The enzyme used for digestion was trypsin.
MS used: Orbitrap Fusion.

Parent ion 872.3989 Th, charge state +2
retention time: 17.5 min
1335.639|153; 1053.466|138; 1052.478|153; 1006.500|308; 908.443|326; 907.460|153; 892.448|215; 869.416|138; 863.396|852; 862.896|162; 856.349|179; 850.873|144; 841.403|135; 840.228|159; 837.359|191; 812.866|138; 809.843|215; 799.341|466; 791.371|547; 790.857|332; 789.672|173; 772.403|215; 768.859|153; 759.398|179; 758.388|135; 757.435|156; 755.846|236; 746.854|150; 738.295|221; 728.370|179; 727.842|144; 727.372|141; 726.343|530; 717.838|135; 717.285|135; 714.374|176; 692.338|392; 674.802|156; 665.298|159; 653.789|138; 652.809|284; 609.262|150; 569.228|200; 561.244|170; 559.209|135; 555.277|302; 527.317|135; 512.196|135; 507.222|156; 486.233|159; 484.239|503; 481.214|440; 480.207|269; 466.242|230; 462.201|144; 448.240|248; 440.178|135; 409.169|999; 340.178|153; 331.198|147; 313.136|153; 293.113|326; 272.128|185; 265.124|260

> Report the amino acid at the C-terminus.
The residue is lysine (K).

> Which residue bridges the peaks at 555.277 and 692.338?
Delta = 137.061; match: histidine (H) (residue mass 137.059).

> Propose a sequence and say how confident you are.
- YEFTSSHSIHASYSK: 0.99

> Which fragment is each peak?
409.169 is int(ASYS), 863.396 is precursor-H2O 2+, 726.343 is y13 2+, 484.239 is y4, 799.341 is b14 2+, 692.338 is y6, 790.857 is y14 2+, 293.113 is b2, 555.277 is y5, 652.809 is y12 2+, 755.846 is b13 2+, 892.448 is y8, 665.298 is b12-H2O 2+, 1052.478 is b9, 440.178 is b3, 717.838 is y13-NH3 2+

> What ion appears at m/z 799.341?
m/z 799.341 is identified as b14 2+, representing the first 14 residues (YEFTSSHSIHASYS), charge 2+.

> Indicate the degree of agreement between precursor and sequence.
The calculated value is m/z 872.4023, and the resulting error is -3.9 ppm.

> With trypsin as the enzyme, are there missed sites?
No missed sites.